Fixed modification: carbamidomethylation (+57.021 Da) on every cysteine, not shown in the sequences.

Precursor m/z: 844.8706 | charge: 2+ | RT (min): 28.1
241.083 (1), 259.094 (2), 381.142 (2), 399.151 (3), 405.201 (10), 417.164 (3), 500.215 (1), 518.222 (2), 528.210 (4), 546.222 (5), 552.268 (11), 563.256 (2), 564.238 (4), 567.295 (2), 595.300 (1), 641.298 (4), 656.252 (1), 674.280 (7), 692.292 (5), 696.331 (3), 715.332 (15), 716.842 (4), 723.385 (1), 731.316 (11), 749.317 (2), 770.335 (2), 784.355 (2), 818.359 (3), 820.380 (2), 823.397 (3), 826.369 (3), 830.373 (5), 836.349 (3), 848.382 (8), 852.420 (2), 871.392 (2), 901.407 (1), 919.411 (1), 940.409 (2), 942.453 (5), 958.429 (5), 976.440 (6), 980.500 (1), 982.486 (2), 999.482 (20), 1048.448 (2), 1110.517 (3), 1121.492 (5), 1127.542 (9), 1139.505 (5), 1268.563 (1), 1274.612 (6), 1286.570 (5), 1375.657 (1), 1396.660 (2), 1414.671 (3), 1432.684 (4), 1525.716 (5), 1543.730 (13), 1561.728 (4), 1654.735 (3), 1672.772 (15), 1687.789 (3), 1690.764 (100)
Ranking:
  SGYSFVETSPGTAAGEE (high)
PTMs: none | Elemental formula: C72H105N17O30 | Calculated monoisotopic mass: 1687.7213 Da | Bonds covered: 4 of 16 | Specificity: one end was not made by the enzyme | Order not shown by the fragments: S1-V6, P10-E17
Annotation:
731.316	y8
818.359	y9
919.411	y10
1048.448	y11
641.298	b6
770.335	b7
871.392	b8
958.429	b9
259.094	y2-H2O
901.407	y10-H2O
940.409	b9-H2O
836.349	precursor-NH3²⁺

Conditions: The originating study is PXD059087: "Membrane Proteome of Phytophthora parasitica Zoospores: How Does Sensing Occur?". The sample was taken from Phytophthora nicotianae. The sample: material: zoospore flagella membrane fraction; time: zoospore stage; medium: V8 liquid medium, then 2% water agar for 7 days, zoospores released in water; extract: membrane-enriched (Mem-PER), SDS-PAGE gel band in-gel tryptic digest. Digestion was done with trypsin. These spectra were measured on timsTOF Pro.